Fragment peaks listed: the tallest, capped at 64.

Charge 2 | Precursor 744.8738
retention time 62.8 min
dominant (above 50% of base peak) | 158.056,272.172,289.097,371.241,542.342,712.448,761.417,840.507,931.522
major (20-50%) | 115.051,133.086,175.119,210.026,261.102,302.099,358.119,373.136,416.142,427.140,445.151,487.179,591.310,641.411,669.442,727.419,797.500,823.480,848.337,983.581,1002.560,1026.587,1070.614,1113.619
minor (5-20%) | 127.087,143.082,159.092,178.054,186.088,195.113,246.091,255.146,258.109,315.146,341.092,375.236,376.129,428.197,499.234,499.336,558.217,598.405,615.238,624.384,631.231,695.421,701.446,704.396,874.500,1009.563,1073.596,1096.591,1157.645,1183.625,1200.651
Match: (+43.01)-AADDAAGLGLSESLR
Estimated confidence: strong
Runners-up: none found
Bonds covered: 11 of 14
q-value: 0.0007
Residues whose order the peaks leave open: S11-E12, S13-L14
Peak assignments:
175.12: y1
375.24: y3
591.31: y5
704.40: y6
761.42: y7
874.50: y8
931.52: y9
1002.56: y10
1073.60: y11
115.05: b1
186.09: b2
416.14: b4
487.18: b5
558.22: b6
615.24: b7
258.11: internal DAA
302.10: internal ADD
373.14: internal ADDA

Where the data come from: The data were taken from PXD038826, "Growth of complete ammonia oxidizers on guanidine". Sample origin: Candidatus Nitrospira inopinata. Cleavage enzyme: trypsin. Spectra were acquired by HCD fragmentation; the instrument was Q Exactive HF.